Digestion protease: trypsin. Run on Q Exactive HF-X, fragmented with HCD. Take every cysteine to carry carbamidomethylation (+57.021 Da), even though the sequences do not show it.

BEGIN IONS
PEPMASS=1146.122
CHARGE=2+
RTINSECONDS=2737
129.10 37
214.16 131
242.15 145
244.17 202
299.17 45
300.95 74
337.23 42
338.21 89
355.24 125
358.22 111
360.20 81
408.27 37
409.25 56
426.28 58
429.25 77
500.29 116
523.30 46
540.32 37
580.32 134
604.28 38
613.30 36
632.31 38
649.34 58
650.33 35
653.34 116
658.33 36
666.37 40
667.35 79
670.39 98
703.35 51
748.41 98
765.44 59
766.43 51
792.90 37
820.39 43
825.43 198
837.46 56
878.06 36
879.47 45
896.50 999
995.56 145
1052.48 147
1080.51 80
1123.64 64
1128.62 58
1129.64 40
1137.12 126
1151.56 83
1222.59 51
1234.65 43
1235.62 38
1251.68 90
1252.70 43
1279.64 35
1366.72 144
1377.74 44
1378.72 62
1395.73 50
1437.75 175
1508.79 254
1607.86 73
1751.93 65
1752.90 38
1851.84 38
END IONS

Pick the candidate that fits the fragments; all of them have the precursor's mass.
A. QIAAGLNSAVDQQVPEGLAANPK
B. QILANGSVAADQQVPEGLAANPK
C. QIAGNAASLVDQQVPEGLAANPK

It's B: QILANGSVAADQQVPEGLAANPK.

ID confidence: almost certain, 99%
Fragment annotation: 896.50 -> y9 | 1508.79 -> y15 | 244.17 -> y2 | 1437.75 -> y14 | 242.15 -> b2 | 995.56 -> y10 | 1366.72 -> y13 | 580.32 -> b6-NH3 | 214.16 -> a2 | 1137.12 -> precursor-H2O²⁺ | 355.24 -> b3 | 500.29 -> y5 | 358.22 -> y3 | 670.39 -> y7 | 1251.68 -> y12 | 338.21 -> b3-NH3 | 667.35 -> b7-NH3 | 429.25 -> y4 | 1607.86 -> y16 | 1751.93 -> y18 | 1123.64 -> y11 | 1378.72 -> b14-NH3 | 765.44 -> b8-H2O | 426.28 -> b4 | 409.25 -> b4-NH3 | 837.46 -> b9-NH3 | 766.43 -> b8-NH3 | 1395.73 -> b14 | 523.30 -> b5-NH3 | 299.17 -> int(LAN) | 879.47 -> y9-NH3 | 1377.74 -> b14-H2O | 1234.65 -> y12-NH3 | 337.23 -> b3-H2O | 666.37 -> b7-H2O | 540.32 -> b5 | 129.10 -> y1-H2O | 408.27 -> b4-H2O | 1279.64 -> b13-NH3